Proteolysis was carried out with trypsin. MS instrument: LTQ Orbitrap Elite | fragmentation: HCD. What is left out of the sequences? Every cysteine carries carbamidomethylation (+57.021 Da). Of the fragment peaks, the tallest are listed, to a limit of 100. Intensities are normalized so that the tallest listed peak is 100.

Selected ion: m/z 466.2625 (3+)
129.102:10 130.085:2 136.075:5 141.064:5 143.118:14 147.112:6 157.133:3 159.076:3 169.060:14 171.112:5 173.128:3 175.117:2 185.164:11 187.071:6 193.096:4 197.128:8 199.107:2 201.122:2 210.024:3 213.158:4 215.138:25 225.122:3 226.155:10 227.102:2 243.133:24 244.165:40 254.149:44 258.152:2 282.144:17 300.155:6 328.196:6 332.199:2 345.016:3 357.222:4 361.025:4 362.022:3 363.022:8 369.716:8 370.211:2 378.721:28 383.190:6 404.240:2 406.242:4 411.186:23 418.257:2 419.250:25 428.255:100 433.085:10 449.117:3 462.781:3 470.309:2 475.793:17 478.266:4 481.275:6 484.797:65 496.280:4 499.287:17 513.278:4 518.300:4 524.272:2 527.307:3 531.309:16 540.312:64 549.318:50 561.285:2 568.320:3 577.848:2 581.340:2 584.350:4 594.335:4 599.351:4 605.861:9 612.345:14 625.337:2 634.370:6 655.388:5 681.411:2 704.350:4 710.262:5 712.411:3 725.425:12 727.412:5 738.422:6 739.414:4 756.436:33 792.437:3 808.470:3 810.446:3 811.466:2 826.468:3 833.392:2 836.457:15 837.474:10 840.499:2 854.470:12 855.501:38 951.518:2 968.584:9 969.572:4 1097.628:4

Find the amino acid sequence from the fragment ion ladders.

In neutral form, the 3+ precursor at m/z 466.2625 has a mass of 1395.766 Da.

y series, read from the C-terminus, starting from water plus a proton (19.018):
y1 147.112: +128.094 = K
y2 244.165: +97.053 = P
y 499.287: +255.122 = residues left unassigned
y 655.388: +156.101 = R
y 756.436: +101.048 = T
y 855.501: +99.065 = V
y 968.584: +113.083 = L/I
y 1097.628: +129.044 = E
From the last y ion up to MH+: 299.14 = a mass that would fit L/I + W

b-ion ladder, read starting at the N-terminus, from a single proton (1.007):
b 187.071: +186.064 = a mass that would fit W, or A + D, or E + G
b 300.155: +113.084 = L/I

From these steps alone: <gap 186.064>LELVTR<gap 255.122>PK. Any L could be I.

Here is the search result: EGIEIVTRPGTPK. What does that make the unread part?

186.064: EG, 186.064 by calculation
255.122: PGT, 255.122 by calculation
Peptide mass: 1395.772 Da (calculated).

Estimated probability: 99%
Annotation: y1 147.112, y2 244.165, y5 499.287, y6 655.388, y6(2+) 328.196, y7 756.436, y7(2+) 378.721, y8 855.501, y8(2+) 428.255, y9 968.584, y9(2+) 484.797, y10 1097.628, y10(2+) 549.318, y11(2+) 605.861, y11(3+) 404.240, y12(2+) 634.370, b2 187.071, b3 300.155, y1-H2O 129.102, y1-NH3 130.085, y2-H2O 226.155, y5-H2O 481.275, y7-H2O 738.422, y7-NH3 739.414, y7-H2O(2+) 369.716, y7-NH3(2+) 370.211, y8-H2O(2+) 419.250, y9-H2O(2+) 475.793, y10-H2O(2+) 540.312, b2-H2O 169.060, b3-H2O 282.144, b4-H2O 411.186, b5-H2O 524.272, a2 159.076, GI-CO internal 143.118, GI internal 171.112, VT-CO internal 173.128, IV-CO internal 185.164, TP internal 199.107, VT internal 201.122, IV internal 213.158, IE-CO internal 215.138, IE-H2O internal 225.122, IE internal 243.133, VTR internal 357.222, IVTR internal 470.309